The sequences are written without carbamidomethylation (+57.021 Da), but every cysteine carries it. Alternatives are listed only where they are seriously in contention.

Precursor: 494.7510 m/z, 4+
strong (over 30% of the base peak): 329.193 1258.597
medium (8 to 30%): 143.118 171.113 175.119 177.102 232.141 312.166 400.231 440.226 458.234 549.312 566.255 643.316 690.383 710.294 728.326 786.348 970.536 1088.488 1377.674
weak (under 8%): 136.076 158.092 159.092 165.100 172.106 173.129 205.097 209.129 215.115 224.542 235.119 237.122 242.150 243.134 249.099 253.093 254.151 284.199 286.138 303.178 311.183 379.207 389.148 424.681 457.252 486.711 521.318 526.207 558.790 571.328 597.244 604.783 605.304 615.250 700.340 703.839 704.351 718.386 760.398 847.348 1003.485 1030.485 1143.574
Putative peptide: AVIQHPSHCLDFLQ[Deamidated]PGR
Confidence: probable, 95%
Calculated monoisotopic mass: 1974.9734 Da
Mass error: +0.7 ppm
Bond coverage: 11 of 16
Precursor neutral mass: 1974.975 Da
Fragment ions: y1 at 175.12 | y2 at 232.14 | y3 at 329.19 | y3(2+) at 165.10 | y4 at 458.23 | y5 at 571.33 | y6 at 718.39 | b2 at 171.11 | b3 at 284.20 | b5 at 549.31 | b9 at 1030.49 | b10 at 1143.57 | b11 at 1258.60 | y1-NH3 at 158.09 | y2-NH3 at 215.12 | y3-H2O at 311.18 | y3-NH3 at 312.17 | y4-H2O at 440.23 | a2 at 143.12 | a5 at 521.32 | internal HP at 235.12 | internal IQ at 242.15 | internal LQ[Deamidated] at 243.13 | internal IQH at 379.21 | internal CLD at 389.15 | internal HCLD at 526.21 | internal PSHCLD at 710.29

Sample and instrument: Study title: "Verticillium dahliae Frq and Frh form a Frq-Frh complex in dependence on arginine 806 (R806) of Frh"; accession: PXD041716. Origin (species): Verticillium dahliae JR2. Recorded for this sample: strain: JR2; material: mycelium; medium: simulated xylem medium; time: 2 days; extract: GFP pull-down eluate. Proteins were subjected to digestion with trypsin. What were the spectra measured on? Q Exactive HF. Fragment peaks have been charge-reduced to 1+ wherever their charge could be determined.